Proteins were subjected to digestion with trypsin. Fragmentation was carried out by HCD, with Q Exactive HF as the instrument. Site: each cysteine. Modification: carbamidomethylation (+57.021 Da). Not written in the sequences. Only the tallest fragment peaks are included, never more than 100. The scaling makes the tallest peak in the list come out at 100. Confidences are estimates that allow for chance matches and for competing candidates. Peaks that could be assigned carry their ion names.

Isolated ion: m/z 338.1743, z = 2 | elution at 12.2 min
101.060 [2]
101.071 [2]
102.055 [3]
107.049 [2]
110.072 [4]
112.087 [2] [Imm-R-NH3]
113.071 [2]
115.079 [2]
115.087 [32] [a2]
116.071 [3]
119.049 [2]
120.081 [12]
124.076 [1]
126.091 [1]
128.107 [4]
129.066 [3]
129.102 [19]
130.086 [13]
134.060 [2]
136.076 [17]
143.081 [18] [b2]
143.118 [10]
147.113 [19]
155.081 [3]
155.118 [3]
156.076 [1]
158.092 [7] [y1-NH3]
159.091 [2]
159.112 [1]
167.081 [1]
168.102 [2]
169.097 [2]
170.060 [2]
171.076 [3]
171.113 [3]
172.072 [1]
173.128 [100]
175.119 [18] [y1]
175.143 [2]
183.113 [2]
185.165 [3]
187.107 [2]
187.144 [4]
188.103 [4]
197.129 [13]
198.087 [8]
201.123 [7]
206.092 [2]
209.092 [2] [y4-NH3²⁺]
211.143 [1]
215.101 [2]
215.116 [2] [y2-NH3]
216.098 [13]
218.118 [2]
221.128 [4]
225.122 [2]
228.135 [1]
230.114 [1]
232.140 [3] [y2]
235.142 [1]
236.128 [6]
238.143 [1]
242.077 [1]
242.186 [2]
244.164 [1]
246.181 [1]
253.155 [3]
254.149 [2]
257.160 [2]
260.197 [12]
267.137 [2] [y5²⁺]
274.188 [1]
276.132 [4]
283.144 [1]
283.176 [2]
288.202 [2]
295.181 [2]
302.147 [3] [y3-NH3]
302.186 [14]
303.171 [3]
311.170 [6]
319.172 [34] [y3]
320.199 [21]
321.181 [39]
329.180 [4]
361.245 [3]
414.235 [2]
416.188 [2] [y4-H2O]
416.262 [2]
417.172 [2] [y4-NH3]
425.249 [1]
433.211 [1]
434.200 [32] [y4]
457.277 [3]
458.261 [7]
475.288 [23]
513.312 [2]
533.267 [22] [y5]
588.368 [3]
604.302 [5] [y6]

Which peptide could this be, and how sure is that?
1. AAVDSGR (near certain)

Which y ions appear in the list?
y1, y2, y3, y4, y5 and y6.

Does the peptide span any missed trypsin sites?
No.